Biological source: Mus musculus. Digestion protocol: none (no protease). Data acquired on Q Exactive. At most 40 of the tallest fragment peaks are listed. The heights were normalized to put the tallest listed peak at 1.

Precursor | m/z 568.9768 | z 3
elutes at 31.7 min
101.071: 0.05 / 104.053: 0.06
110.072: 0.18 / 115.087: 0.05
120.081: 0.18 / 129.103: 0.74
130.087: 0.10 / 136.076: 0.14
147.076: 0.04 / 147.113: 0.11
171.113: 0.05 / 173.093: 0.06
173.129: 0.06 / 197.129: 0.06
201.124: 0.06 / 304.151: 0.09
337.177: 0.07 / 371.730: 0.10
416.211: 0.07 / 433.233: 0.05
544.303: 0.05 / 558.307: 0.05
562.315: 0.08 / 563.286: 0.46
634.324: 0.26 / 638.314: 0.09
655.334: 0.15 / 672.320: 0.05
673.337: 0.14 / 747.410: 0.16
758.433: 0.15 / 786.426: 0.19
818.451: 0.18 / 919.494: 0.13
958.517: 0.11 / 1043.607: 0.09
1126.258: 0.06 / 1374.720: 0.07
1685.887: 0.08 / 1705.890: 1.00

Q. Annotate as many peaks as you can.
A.
* 129.103 = y_1-H2O
* 563.286 = y_5
* 634.324 = y_6
* 786.426 = b_6
* 818.451 = y_8
* 747.410 = y_7
* 655.334 = b_5-H2O
* 758.433 = a_6
* 919.494 = y_9
* 958.517 = b_8
* 147.113 = y_1
* 130.087 = y_1-NH3
* 416.211 = b_3
* 337.177 = b_5²⁺
* 104.053 = imm(M)
* 544.303 = b_4
* 101.071 = imm(Q)

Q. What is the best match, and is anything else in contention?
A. {"RMQKEITALAPSTMK": "99%"}